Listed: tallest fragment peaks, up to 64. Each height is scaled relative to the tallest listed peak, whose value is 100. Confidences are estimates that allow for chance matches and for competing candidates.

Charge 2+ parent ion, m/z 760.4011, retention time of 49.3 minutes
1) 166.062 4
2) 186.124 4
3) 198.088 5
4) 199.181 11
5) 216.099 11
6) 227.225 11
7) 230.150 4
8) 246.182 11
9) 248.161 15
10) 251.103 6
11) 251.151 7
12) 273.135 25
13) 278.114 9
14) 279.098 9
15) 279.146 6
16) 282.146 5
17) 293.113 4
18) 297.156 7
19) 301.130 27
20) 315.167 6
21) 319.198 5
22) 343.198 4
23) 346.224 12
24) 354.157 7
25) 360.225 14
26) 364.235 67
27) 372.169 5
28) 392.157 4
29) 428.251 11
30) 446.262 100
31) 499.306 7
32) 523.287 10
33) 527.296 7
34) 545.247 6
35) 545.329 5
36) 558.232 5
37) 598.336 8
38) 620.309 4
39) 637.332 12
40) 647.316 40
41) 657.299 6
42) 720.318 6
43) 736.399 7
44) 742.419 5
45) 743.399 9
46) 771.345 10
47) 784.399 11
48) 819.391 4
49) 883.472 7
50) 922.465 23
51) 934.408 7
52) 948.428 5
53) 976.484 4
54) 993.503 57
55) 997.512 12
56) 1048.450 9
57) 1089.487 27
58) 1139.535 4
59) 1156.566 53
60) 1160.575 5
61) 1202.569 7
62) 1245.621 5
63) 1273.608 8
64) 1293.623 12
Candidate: LIHYAGEVNYNVK (prob. 99%)
Modified residues: none
Molecular formula: C70H106N18O20
Precursor mass error: +3.0 ppm
Backbone bonds with an ion: 9 of 12
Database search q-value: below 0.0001
Protein: Unconventional myosin-Ic (myo1cb, A0A286Y9H2)
Residues: 550-562
Protein's organism: Danio rerio
Peak identities: a2 (199.18), y2 (246.18), int IH (251.15), int HY-28 (273.14), int NY (278.11), int HY (301.13), y3-17 (343.20), b3-18 (346.22), y3 (360.23), b3 (364.24), int HYA (372.17), int NYN (392.16), a4 (499.31), y4 (523.29), b4 (527.30), b5 (598.34), y5-17 (620.31), y5 (637.33), y11(2+) (647.32), y6 (736.40), b7 (784.40), b8 (883.47), y8 (922.47), y9-17 (976.48), y9 (993.50), b9 (997.51), y10-17 (1139.54), y10 (1156.57), b10 (1160.58), y11 (1293.62)

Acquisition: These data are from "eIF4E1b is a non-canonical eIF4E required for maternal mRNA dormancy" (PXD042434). The sample material stems from Danio rerio. The proteins were cleaved with trypsin. Note that fragmentation was by HCD.